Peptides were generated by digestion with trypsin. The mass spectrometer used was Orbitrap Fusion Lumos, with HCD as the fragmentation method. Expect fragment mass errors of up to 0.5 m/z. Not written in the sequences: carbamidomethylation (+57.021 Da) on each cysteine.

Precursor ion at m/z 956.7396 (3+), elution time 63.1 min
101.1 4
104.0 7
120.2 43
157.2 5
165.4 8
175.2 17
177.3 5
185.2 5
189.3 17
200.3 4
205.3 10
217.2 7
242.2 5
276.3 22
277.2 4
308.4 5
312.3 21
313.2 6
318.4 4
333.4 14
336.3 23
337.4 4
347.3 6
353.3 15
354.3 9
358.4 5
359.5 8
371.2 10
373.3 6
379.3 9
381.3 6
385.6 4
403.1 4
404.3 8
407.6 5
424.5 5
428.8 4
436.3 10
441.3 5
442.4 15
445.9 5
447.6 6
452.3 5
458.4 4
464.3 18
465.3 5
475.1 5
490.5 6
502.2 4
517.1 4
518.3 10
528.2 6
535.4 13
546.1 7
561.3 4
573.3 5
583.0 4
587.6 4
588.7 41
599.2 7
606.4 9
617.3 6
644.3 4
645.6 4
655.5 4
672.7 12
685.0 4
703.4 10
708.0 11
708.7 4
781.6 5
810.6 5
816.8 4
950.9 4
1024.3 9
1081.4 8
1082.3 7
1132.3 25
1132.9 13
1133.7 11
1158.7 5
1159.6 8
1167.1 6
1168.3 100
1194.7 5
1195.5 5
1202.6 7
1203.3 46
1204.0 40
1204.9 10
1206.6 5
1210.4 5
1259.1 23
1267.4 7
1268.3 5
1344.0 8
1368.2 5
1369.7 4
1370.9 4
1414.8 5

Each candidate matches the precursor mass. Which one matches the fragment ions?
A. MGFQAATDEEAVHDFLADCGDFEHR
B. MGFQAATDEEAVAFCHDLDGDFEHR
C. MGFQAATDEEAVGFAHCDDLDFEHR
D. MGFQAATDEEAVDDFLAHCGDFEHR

Option C: MGFQAATDEEAVGFAHCDDLDFEHR. Matches (b and y ions) = 18 for A, 17 for B, 24 for C and 17 for D.

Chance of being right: 99%
Fragment matches:
y1: 175.2
y2: 312.3
y3: 441.3
y4: 588.7
y5: 703.4
y9: 1206.6
y10++: 672.7
y11: 1414.8
y11++: 708.0
y12++: 781.6
y17++: 1024.3
y18++: 1081.4
y21++: 1203.3
y22++: 1267.4
b2: 189.3
b3: 336.3
b4: 464.3
b5: 535.4
b6: 606.4
b5-NH3: 518.3
a4: 436.3
y19++ or b21-H2O++: 1132.3
immonium F: 120.2
b4 isotope: 465.3